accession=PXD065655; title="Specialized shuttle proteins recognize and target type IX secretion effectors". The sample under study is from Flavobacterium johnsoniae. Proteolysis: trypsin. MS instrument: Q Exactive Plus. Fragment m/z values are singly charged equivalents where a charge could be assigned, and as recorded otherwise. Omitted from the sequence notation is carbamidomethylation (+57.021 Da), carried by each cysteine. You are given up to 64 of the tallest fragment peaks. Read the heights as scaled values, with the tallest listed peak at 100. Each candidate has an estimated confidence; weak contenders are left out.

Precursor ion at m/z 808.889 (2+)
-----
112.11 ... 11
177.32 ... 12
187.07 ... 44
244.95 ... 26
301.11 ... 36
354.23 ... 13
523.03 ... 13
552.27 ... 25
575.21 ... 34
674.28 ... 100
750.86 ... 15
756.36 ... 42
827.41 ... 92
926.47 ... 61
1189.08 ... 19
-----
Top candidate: QYGENVVAGFSNFGK - highly likely, 90%
PTMs: none
Formula: C73H105N19O23
Share of listed intensity explained: 80%
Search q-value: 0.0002
Species: Flavobacterium johnsoniae
Neutral mass: 1615.763 Da
Stretches of unproven order: Q1-V6, G9-F10, S11-K15
Peak identities:
- internal-GE, 187.07
- internal-GEN, 301.11
- y5, 552.27
- b5-NH3, 575.21
- b6-NH3, 674.28
- y7, 756.36
- y8, 827.41
- y9, 926.47